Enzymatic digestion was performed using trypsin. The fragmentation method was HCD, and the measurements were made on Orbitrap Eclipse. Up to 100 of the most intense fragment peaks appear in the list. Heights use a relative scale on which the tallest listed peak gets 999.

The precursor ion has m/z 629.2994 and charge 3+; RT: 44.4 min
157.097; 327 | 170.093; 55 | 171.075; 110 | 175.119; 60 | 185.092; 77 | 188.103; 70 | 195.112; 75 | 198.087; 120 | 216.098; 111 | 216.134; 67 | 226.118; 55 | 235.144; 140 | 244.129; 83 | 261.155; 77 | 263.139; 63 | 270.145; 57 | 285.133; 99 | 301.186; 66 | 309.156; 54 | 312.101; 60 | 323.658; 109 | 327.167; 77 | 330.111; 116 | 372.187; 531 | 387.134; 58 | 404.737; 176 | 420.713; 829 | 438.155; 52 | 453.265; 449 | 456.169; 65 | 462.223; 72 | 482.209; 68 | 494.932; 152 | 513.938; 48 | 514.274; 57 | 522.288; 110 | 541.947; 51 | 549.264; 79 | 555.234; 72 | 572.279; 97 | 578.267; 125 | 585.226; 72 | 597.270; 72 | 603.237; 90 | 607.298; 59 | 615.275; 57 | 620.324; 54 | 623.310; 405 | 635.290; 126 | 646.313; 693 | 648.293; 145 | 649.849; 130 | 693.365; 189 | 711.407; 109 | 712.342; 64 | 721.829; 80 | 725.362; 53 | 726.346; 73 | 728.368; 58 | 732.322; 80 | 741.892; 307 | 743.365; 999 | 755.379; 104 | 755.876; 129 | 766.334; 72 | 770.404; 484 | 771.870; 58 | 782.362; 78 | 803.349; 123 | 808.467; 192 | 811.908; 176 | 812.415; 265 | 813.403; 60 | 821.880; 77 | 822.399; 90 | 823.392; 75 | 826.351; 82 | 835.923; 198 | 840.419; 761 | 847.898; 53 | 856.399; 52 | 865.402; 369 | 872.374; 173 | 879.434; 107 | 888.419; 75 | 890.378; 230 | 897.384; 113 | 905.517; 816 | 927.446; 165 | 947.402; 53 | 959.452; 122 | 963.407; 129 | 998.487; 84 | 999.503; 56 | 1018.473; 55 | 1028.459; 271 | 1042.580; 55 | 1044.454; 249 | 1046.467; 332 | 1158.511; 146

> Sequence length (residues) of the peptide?
It contains 18 residues.

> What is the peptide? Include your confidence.
GVSTVFHC(+57.02)ASPPPSSNNK
Confidence: high, 99%

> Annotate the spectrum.
y(2) = 261.155, y(3)^2+ = 188.103, y(4) = 462.223, y(5) = 549.264, y(6) = 646.313, y(6)^2+ = 323.658, y(7) = 743.365, y(7)^2+ = 372.187, y(8) = 840.419, y(8)^2+ = 420.713, y(9) = 927.446, y(10) = 998.487, y(11) = 1158.511, y(12)^2+ = 648.293, y(13)^2+ = 721.829, y(15)^2+ = 821.880, y(16)^2+ = 865.402, b(2) = 157.097, b(3) = 244.129, b(7) = 728.368, b(9) = 959.452, b(10) = 1046.467, y(7)-H2O = 725.362, y(7)-NH3 = 726.346, y(8)-H2O = 822.399, y(8)-NH3 = 823.392, y(16)-H2O^2+ = 856.399, b(3)-H2O = 226.118, b(4)-H2O = 327.167, b(10)-H2O = 1028.459, a(3) = 216.134, a(10) = 1018.473, internal SP = 185.092, internal PP = 195.112, internal FH = 285.133

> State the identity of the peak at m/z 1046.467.
m/z: 1046.467 | Ion: b(10) | Description: the first 10 residues (GVSTVFHCAS), charge 1+